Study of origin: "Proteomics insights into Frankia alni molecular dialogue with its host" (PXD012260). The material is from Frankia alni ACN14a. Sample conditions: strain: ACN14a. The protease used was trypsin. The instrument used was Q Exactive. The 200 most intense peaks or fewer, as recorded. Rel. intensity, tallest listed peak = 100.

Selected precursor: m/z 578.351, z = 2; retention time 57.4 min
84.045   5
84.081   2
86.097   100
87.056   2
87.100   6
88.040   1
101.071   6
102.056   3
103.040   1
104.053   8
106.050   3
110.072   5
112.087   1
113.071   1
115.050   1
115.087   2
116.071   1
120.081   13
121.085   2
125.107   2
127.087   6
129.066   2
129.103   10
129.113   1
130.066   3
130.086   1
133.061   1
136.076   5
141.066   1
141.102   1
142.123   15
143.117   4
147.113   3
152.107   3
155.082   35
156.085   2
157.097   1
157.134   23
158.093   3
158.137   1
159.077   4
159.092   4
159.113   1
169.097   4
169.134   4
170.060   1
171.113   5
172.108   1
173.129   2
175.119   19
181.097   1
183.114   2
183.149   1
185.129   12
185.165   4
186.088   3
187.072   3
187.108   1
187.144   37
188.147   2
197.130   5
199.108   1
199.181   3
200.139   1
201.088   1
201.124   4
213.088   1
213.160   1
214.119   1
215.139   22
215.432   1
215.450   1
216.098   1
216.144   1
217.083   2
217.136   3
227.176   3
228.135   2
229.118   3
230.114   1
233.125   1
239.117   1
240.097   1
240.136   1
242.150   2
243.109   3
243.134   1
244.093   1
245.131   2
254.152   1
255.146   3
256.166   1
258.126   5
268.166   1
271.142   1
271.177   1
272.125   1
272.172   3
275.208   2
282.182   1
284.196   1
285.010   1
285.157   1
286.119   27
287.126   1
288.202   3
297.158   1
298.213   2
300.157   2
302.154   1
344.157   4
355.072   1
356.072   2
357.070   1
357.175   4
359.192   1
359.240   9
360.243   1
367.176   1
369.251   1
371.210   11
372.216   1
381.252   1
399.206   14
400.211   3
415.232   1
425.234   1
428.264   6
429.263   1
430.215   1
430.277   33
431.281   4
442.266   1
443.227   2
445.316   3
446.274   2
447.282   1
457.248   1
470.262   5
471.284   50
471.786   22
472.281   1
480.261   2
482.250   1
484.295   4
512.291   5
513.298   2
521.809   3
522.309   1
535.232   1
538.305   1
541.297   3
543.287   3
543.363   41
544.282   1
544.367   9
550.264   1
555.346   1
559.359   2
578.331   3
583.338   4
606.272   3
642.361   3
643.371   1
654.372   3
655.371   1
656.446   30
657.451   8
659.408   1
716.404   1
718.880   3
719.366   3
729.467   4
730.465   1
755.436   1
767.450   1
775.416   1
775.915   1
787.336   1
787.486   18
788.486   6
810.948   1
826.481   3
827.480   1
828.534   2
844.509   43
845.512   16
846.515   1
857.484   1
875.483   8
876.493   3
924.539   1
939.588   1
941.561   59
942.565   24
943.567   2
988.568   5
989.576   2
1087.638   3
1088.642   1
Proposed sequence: ITPGMLLAALR - confident, 99%
Mods: none
Chemical formula: C52H94N14O13S
Theoretical neutral mass: 1154.6846 Da
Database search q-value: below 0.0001
Precursor neutral mass: 1154.687 Da
Assignments: immonium L/I 86.10; y_9 941.56; y_9++ 471.28; y_8 844.51; y_5 543.36; a_2 187.14; internal-PG 155.08; y_4 430.28; y_6 656.45; y_9 isotope 942.57; internal-LA-CO 157.13; y_9++ isotope 471.79; b_2 215.14; y_1 175.12; y_7 787.49; y_8 isotope 845.51; internal-PGML 399.21; internal-LA 185.13; y_5 isotope 544.37; y_3 359.24; immonium M 104.05; y_6 isotope 657.45; internal-PG-CO 127.09; immonium L/I isotope 87.10; y_7 isotope 788.49; internal-PGMLL 512.29; internal-TP-CO 171.11; b_2-H2O 197.13; y_4 isotope 431.28; internal-LL-CO 199.18; y_2 288.20; y_10++ 521.81; y_1-NH3 158.09; internal-LL 227.18; internal-PGML isotope 400.21; internal-ML-CO 217.14; a_2 isotope 188.15; internal-LLA 298.21; internal-PGMLL isotope 513.30; y_9 2nd isotope 943.57; internal-PG isotope 156.09; internal-ML 245.13; y_9-NH3 924.54; y_10++ isotope 522.31; internal-LA-CO isotope 158.14; internal-TP 199.11; internal-LAA 256.17; immonium R 129.11; internal-GML 302.15; y_2-NH3 271.18; internal-LLAA 369.25; a_3 284.20; y_8 2nd isotope 846.52; internal-TP-H2O 181.10; immonium R-NH3 112.09; y_3 isotope 360.24